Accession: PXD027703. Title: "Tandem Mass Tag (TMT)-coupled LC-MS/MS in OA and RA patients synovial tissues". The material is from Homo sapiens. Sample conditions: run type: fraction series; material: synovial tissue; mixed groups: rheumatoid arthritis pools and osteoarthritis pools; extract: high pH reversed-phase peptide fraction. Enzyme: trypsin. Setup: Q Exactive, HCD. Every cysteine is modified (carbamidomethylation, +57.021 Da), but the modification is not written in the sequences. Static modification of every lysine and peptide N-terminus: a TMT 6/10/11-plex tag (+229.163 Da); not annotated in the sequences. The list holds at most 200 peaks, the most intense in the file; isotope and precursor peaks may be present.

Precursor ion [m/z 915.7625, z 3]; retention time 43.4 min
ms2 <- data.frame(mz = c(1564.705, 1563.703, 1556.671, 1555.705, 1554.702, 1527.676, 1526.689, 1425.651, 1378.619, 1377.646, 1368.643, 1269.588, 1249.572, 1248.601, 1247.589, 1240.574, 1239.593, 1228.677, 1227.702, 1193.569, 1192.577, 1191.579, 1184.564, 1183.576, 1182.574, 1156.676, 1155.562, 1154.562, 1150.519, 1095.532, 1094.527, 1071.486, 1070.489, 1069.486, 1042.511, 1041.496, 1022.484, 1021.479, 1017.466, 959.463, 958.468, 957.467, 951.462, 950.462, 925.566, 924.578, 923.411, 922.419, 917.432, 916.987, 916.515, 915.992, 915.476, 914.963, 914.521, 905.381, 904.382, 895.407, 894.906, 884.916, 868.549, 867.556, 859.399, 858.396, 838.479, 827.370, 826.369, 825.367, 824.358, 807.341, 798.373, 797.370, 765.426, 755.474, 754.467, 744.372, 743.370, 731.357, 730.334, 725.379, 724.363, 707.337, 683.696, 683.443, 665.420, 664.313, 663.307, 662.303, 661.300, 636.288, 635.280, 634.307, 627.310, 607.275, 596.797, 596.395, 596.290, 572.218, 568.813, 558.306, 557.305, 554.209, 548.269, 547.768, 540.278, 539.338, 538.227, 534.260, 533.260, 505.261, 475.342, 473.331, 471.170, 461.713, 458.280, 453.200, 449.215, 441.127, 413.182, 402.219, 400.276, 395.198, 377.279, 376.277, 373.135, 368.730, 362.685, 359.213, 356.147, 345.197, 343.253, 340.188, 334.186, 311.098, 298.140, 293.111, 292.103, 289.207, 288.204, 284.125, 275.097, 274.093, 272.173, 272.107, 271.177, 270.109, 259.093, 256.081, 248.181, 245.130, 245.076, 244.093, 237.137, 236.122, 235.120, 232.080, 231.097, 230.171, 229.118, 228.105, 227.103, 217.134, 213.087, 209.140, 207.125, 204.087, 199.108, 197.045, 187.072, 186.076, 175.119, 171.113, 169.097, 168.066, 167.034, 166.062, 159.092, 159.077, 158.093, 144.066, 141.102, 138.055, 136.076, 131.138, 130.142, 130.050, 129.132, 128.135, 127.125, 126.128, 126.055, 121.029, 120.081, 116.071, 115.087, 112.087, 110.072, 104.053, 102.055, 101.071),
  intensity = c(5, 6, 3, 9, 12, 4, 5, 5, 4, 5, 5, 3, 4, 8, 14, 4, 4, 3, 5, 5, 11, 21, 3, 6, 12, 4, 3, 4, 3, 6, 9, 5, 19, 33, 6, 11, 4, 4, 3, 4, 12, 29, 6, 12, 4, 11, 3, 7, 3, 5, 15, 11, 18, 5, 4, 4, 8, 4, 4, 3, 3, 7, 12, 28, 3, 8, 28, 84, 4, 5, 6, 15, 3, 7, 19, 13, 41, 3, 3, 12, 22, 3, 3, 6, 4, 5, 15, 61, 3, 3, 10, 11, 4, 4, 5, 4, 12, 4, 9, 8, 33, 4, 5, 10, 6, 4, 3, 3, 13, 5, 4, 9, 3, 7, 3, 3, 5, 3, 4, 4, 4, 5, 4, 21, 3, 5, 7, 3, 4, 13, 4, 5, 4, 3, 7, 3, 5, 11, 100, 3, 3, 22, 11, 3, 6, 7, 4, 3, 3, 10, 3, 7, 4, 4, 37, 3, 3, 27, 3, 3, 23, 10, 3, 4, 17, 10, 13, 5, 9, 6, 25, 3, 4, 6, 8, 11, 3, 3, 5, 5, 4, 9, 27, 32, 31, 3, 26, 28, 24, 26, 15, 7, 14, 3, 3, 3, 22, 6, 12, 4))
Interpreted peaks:
m/z 175.119: y1 +R
m/z 288.204: y2 +L
m/z 557.305: y5 +PGD
m/z 743.370: y7 +GE
m/z 858.396: y8 +D
m/z 957.467: y9 +V
m/z 1094.527: y10 +H
m/z 547.768: y10++
m/z 1191.579: y11 +P
m/z 596.290: y11++
m/z 1377.646: y13 +GE
m/z 1563.703: y15 +GE
m/z 345.197: b1 +D
m/z 402.219: b2 +G
m/z 533.260: b3 +M
m/z 662.303: b4 +E
m/z 825.367: b5 +Y
m/z 922.419: b6 +P
m/z 1069.486: b7 +F
m/z 1182.574: b8 +I
m/z 1239.593: b9 +G
m/z 1368.643: b10 +E
m/z 1425.651: b11 +G
m/z 1554.702: b12 +E
m/z 894.906: b14++ +PH
m/z 158.093: y1-NH3
m/z 271.177: y2-NH3
m/z 540.278: y5-NH3
m/z 505.261: a3
m/z 634.307: a4
m/z 797.370: a5
m/z 1041.496: a7
m/z 159.077: GE-CO internal
m/z 171.113: IG internal
m/z 187.072: GE internal
m/z 199.108: EP-CO internal
m/z 207.125: PH-CO internal
m/z 209.140: HV-CO internal
m/z 217.134: PF-CO internal
m/z 227.103: EP internal
m/z 229.118: DL internal
m/z 235.120: PH internal
m/z 237.137: HV internal
m/z 244.093: GEG internal
m/z 245.130: PF internal
m/z 270.109: PGD internal
m/z 284.125: GEP internal
m/z 334.186: PHV internal
m/z 373.135: GEGE internal
m/z 449.215: PHVD internal
m/z 635.280: PHVDGE internal
m/z 102.055: imm E
m/z 104.053: imm M
m/z 110.072: imm H
m/z 112.087: imm R-NH3
m/z 120.081: imm F
m/z 136.076: imm Y
m/z 230.171: tag ion
m/z 126.128: tag reporter
m/z 127.125: tag reporter
m/z 128.135: tag reporter
m/z 129.132: tag reporter
m/z 130.142: tag reporter
m/z 131.138: tag reporter
m/z 228.105: EP internal isotope
m/z 236.122: PH internal isotope
m/z 289.207: y2 isotope
m/z 534.260: b3 isotope
m/z 548.269: y10++ isotope
m/z 558.306: y5 isotope
m/z 596.797: y11++ isotope
m/z 636.288: PHVDGE internal isotope
m/z 663.307: b4 isotope
m/z 664.313: b4 2nd isotope
m/z 744.372: y7 isotope
m/z 798.373: a5 isotope
m/z 826.369: b5 isotope
m/z 827.370: b5 2nd isotope
m/z 859.399: y8 isotope
m/z 895.407: b14++ isotope
m/z 958.468: y9 isotope
m/z 959.463: y9 2nd isotope
m/z 1070.489: b7 isotope
m/z 1071.486: b7 2nd isotope
m/z 1095.532: y10 isotope
m/z 1183.576: b8 isotope
m/z 1192.577: y11 isotope
m/z 1555.705: b12 isotope
m/z 1564.705: y15 isotope
Sequence: DGMEYPFIGEGEPHVDGEPGDLR
ID confidence: 99%
Other candidates: n/a
Theoretical neutral mass: 2744.2591 Da | Precursor mass error: +2.4 ppm | Cleavages seen: 19 of 22 | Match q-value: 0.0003 | Organism: Homo sapiens | Observed mass: 2744.266 Da | Residues whose order the peaks leave open: G17-E18, P19-D21